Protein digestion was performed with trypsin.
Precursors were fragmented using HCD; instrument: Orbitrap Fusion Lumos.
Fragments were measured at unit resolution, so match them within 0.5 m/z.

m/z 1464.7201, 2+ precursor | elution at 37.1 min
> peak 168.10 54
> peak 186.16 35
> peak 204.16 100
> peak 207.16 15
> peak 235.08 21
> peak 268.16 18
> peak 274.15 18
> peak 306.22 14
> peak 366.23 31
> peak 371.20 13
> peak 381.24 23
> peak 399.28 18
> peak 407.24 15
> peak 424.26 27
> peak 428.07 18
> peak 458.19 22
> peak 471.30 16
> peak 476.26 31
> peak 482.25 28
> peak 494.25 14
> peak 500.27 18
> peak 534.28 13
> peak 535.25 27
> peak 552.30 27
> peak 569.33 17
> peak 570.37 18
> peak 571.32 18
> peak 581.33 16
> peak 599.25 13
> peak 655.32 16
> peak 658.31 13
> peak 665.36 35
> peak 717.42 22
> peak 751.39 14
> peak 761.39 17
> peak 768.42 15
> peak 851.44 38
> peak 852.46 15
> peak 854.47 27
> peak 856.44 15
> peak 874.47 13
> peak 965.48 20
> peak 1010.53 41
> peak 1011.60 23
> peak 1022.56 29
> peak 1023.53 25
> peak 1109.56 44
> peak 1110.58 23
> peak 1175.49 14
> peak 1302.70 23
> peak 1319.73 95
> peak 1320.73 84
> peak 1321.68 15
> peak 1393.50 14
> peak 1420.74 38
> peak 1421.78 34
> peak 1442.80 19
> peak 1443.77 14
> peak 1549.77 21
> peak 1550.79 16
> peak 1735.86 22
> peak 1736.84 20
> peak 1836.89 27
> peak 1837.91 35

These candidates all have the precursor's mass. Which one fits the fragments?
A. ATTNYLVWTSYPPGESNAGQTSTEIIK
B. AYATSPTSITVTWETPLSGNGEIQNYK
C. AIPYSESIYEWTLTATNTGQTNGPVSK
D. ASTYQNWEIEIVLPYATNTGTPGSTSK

Candidate B: AYATSPTSITVTWETPLSGNGEIQNYK.

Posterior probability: 0.99
Annotated peaks: y3 (424.26) | y4 (552.30) | y5 (665.36) | y7 (851.44) | y8 (965.48) | y9 (1022.56) | y10 (1109.56) | y12 (1319.73) | y13 (1420.74) | y14 (1549.77) | y15 (1735.86) | y16 (1836.89) | b2 (235.08) | b3 (306.22) | b4 (407.24) | b5 (494.25) | y4-H2O (534.28) | y4-NH3 (535.25) | y12-NH3 (1302.70) | b5-H2O (476.26) | b8-H2O (761.39) | b9-H2O (874.47) | b12-H2O (1175.49) | a2 (207.16) | a8 (751.39) | y7 iso1 (852.46) | y10 iso1 (1110.58) | y12 iso1 (1320.73) | y13 iso1 (1421.78) | y14 iso1 (1550.79) | y15 iso1 (1736.84) | y16 iso1 (1837.91)